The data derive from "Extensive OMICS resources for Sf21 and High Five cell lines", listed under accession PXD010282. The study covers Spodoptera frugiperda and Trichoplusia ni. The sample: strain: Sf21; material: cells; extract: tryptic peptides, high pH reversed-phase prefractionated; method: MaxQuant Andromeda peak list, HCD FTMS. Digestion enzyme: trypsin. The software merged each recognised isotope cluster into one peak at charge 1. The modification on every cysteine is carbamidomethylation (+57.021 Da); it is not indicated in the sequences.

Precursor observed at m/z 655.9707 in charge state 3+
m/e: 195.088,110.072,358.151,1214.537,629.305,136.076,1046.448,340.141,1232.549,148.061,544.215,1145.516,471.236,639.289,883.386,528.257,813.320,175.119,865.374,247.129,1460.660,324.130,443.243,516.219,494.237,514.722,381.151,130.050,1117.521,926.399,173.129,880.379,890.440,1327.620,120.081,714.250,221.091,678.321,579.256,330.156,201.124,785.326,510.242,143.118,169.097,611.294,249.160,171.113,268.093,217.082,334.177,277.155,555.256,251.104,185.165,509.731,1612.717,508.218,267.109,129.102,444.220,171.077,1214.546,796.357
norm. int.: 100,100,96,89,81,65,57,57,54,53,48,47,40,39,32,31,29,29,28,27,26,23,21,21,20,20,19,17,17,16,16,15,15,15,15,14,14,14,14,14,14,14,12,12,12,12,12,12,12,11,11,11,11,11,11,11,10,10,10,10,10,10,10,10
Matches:
* HRENMGASYVSIDTSAVE (confidence 90%)
Mods: none
Monoisotopic mass: 1964.8898 Da
Explained intensity: 38%
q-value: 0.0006
Protein match: SFRICE_014130 (LOC118280960, A0A2H1WE80)
Protein positions: 723-740
Protein's organism: Spodoptera frugiperda
Neutral mass: 1964.890 Da
Ions assigned:
110.072  immonium H
130.050  y(1)-H2O
136.076  immonium Y
148.061  y(1)
247.129  y(2)
514.722  b(9)-H2O++
796.357  b(7)
865.374  b(8)-H2O
883.386  b(8)
1046.448  b(9)
1117.521  a(10)
1145.516  b(10)
1214.537  b(11)-H2O
1232.549  b(11)
1327.620  b(12)-H2O
1460.660  b(13)